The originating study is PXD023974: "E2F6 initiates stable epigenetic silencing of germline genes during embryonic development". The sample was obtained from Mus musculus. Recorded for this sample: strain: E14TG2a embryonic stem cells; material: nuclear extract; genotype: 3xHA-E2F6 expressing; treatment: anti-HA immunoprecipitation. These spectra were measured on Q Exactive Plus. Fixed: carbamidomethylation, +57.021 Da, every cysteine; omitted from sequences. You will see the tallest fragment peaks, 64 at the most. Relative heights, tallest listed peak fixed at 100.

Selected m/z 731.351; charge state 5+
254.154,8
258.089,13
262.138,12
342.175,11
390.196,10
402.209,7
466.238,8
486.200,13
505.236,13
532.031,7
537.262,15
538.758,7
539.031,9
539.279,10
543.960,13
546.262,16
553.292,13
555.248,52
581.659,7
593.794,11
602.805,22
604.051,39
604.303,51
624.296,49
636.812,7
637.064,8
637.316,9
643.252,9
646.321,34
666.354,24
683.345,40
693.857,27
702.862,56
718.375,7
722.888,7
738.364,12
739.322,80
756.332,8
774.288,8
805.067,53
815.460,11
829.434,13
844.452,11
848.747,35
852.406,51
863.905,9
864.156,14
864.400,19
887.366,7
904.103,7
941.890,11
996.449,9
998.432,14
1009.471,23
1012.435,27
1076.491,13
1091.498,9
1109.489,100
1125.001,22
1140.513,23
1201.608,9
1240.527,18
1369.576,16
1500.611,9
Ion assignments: 262.138 = y2 +DK, 390.196 = y3 +Q, 537.262 = y4 +F, 624.296 = y5 +S, 739.322 = y6 +D, 852.406 = y7 +L, 1012.435 = y8 +C, 1109.489 = y9 +P, 555.248 = y9^2, 1240.527 = y10 +M, 1369.576 = y11 +E, 1500.611 = y12 +M, 941.890 = y16^2, 998.432 = y17^2 +L, 1125.001 = y20^2 +PGV, 996.449 = y27^3, 666.354 = b6, 402.209 = b7^2 +H, 538.758 = b10^2 +GSE, 646.321 = b12^2 +SK, 702.862 = b13^2 +L, 829.434 = b16^2 +PGV, 553.292 = b16^3, 718.375 = b21^3, 805.067 = b23^3 +ME, 848.747 = b24^3 +M, 637.316 = b12-18^2, 693.857 = b13-18^2, 258.089 = PC internal, 466.238 = PRPD internal, 486.200 = PCLD internal
Sequence: SLPRPDHGSESKLPGVLASSHMEMPCLDSFQDK, probability 99%
Explained intensity: 63%